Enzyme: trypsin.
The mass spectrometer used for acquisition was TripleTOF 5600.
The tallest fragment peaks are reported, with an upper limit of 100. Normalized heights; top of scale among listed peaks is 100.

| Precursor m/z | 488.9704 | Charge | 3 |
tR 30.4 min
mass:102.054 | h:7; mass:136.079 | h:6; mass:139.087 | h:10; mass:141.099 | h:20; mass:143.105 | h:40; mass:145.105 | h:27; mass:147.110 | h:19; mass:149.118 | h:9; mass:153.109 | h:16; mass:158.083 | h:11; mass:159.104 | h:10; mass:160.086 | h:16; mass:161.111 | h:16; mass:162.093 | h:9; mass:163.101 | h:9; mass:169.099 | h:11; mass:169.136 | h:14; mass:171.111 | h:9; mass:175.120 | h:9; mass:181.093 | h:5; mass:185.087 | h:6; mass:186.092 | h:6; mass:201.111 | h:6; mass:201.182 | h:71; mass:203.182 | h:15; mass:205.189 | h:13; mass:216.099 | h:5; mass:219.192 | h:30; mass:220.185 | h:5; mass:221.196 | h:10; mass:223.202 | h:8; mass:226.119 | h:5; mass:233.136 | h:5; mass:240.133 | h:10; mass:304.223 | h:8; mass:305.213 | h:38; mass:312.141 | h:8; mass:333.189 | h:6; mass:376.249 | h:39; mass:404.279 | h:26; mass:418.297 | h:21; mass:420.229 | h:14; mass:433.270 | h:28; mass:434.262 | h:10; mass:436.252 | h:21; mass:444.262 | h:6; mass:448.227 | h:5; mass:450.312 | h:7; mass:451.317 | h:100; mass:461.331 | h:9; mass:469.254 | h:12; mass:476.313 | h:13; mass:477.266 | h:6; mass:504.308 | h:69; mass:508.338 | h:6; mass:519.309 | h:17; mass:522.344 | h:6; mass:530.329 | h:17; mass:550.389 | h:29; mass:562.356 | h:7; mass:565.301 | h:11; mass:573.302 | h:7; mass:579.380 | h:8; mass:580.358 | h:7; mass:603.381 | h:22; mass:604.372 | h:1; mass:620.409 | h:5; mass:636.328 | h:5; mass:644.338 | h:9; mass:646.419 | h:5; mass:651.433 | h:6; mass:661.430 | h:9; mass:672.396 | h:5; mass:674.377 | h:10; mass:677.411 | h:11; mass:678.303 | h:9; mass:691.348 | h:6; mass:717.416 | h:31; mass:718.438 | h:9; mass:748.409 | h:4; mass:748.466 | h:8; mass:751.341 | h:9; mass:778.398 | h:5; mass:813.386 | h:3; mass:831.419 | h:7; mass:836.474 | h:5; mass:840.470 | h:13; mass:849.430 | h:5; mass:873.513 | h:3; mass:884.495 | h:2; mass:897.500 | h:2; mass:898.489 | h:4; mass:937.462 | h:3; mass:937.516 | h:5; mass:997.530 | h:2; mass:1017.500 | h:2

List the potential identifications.
(itraq8)-AGAVNPTVK(itraq8)
Confidence: 0.99

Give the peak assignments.
451.317 → y(1)
550.389 → y(2)
651.433 → y(3)
376.249 → b(1)
433.270 → b(2)
504.308 → b(3)
603.381 → b(4)
717.416 → b(5)
897.500 → b(7)-H2O
898.489 → b(7)-NH3
476.313 → a(3)
305.213 → tag ion

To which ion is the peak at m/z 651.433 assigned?
m/z 651.433 is y(3): the last 3 residues (TVK), charge 1+.

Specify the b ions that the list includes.
b1, b2, b3, b4 and b5.